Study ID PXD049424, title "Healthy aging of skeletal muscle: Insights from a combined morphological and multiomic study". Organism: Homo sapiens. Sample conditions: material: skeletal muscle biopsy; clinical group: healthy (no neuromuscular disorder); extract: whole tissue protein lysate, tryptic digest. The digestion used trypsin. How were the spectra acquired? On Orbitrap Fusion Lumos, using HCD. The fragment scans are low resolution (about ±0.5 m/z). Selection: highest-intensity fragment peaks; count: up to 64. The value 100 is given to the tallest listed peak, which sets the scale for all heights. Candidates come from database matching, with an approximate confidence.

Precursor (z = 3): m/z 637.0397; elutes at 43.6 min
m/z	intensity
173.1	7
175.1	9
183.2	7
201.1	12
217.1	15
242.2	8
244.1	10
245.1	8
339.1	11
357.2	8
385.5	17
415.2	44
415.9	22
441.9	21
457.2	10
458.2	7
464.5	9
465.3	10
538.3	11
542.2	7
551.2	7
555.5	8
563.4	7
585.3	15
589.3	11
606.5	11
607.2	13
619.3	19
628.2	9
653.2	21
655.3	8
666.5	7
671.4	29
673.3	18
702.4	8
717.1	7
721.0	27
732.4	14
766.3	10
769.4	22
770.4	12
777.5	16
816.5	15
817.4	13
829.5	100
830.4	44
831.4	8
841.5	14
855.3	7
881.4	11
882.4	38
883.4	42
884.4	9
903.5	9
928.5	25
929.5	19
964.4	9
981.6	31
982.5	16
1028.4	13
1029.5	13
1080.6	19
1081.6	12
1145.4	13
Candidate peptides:
* KVGEQLNLVVPFQGKPR	near certain, 99%
Formula: C87H145N25O23
Error: +1.4 ppm
Protein: Myosin-binding protein C, fast-type (MYBPC2, Q14324)
Organism: Homo sapiens
Precursor neutral mass: 1908.097 Da
Peak identities: y1 = 175.1, y7++ = 415.2, b8++ = 441.9, y4 = 457.2, b5 = 542.2, y5 = 585.3, b11++ = 589.3, b6 = 655.3, y6 = 732.4, b7 = 769.4, b7 isotope = 770.4, y7 = 829.5, y7 isotope = 830.4, y15++ = 841.5, b8 = 882.4, y8 = 928.5, y8 isotope = 929.5, b9 = 981.6, b9 isotope = 982.5, b10 = 1080.6, b10 isotope = 1081.6